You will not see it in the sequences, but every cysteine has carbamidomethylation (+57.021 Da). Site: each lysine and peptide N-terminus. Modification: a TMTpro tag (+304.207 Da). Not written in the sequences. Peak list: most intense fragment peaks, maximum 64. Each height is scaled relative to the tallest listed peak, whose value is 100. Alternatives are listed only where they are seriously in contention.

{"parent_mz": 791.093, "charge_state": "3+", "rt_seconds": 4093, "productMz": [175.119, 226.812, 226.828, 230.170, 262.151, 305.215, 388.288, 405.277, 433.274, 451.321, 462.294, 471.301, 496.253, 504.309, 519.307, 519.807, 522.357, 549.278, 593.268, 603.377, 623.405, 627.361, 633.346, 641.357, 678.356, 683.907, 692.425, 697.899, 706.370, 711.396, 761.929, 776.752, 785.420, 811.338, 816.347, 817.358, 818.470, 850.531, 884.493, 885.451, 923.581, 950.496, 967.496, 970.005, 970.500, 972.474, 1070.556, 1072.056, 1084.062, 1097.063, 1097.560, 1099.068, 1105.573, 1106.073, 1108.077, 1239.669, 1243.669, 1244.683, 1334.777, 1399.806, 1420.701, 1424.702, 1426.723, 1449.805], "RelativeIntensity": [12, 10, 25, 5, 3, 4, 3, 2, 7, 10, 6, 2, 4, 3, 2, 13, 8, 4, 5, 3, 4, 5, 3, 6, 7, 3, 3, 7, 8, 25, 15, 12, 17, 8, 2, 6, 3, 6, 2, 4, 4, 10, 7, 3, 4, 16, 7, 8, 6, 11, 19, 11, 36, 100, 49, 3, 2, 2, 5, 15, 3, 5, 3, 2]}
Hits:
1) QAVTMDKPFLNAYSR, carrying a sodium ion in place of a proton (+21.982 Da) at an undetermined site (fairly confident, 90%)
Ions assigned:
y(1) 175.119
y(2) 262.151
intact tag 305.215
a(1) 405.277
b(1) 433.274
y(4) 496.253
b(2) 504.309
y(5)-17 593.268
b(3) 603.377
p-17^3 785.420
y(8) 967.496
y(14)^2 970.005
y(14)^2 isotope 970.500
b(6) 972.474
b(14)^2 1099.068
y(9) 1399.806

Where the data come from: Peptides were generated by digestion with trypsin. These spectra were measured on Orbitrap Fusion Lumos.